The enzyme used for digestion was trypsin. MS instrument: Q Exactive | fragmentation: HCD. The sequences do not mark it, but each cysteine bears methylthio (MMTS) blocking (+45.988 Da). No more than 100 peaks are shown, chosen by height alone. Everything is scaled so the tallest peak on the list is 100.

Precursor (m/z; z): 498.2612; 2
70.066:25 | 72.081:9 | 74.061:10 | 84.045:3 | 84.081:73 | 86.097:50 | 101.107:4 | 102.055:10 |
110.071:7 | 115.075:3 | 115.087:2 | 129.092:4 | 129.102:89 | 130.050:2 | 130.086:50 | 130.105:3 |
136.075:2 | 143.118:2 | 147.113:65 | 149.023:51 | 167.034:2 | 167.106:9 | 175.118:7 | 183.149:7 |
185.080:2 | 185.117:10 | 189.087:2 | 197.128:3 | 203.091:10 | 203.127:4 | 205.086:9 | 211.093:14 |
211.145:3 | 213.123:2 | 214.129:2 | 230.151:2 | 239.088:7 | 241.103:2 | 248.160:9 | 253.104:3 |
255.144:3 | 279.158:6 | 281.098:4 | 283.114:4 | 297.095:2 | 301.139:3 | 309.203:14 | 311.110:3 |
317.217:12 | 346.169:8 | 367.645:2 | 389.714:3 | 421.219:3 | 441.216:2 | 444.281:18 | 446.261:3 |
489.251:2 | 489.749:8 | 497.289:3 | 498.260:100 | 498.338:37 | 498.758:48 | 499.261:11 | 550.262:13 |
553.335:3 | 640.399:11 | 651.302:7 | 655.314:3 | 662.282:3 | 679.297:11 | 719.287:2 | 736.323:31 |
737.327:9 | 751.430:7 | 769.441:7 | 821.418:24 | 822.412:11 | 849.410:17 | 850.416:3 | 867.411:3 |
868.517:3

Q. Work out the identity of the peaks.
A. 147.113 = y1; 317.217 = y3; 446.261 = y4; 421.219 = b3; 550.262 = b4; 679.297 = b5; 736.323 = b6; 849.410 = b7; 129.102 = y1-H2O; 130.086 = y1-NH3; 662.282 = b5-NH3; 821.418 = a7; 489.251 = p-H2O++; 489.749 = p-NH3++; 498.260 = p++; 74.061 = imm. T; 84.045 = imm. E-H2O; 84.081 = imm. K-NH3; 86.097 = imm. L/I; 101.107 = imm. K; 102.055 = imm. E; 136.075 = imm. Y; 130.105 = y1-H2O 13C; 498.758 = p++ 13C; 499.261 = p++ 13C2; 737.327 = b6 13C; 850.416 = b7 13C

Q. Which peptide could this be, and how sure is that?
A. RTYEEGLK (very high)
Probably mixed in: KVEPVPVTK, 2+, precursor 498.81. Ions: 248.160 = y2; 444.281 = y4; 553.335 = b5; 640.399 = y6; 769.441 = y7; 868.517 = y8